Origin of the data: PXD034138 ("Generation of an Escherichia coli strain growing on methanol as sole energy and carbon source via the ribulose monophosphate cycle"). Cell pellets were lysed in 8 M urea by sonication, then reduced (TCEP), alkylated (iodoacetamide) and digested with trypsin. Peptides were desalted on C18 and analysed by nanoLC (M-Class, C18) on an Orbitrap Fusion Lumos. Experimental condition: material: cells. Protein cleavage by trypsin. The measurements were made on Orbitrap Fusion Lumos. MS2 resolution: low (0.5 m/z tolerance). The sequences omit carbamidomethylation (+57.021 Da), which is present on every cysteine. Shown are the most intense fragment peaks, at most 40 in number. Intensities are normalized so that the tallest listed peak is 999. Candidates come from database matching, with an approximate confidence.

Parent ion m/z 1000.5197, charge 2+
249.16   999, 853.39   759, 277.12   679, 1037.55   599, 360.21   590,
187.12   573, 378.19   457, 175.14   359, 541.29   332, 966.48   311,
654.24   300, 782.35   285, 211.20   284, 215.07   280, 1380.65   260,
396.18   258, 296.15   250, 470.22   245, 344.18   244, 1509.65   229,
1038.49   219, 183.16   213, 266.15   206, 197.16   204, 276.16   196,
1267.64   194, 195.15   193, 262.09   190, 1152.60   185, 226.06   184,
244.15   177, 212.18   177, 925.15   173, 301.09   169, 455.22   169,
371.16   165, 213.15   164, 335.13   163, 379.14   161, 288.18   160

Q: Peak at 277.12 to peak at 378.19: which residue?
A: The peaks are 101.07 apart, matching threonine (T) with residue mass 101.05.

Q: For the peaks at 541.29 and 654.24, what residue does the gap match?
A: Delta = 112.95; match: leucine or isoleucine (L/I) (residue mass 113.08).

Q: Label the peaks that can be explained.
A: {"y1 +R": 175.14, "y2 +T": 276.16, "y4 +GH": 470.22, "y5 +A": 541.29, "y6 +L": 654.24, "y7 +Q": 782.35, "y8 +A": 853.39, "y9 +L": 966.48, "y10 +A": 1037.55, "y11 +D": 1152.60, "y13 +NN": 1380.65, "y14 +E": 1509.65, "b2 +YI": 277.12, "b3 +T": 378.19, "y3-NH3": 396.18, "b3-H2O": 360.21, "a2": 249.16, "b3 M+1": 379.14, "y10 M+1": 1038.49}

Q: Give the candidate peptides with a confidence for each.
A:
1. YITIENNDALAQLAGHTR | 90%

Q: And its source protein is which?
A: Fumarate and nitrate reduction regulatory protein (fnr, P0A9E7), residues 230 to 247.

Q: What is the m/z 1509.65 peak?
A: The ion at m/z 1509.65 is y14, corresponding to the last 14 residues (ENNDALAQLAGHTR), charge 1+.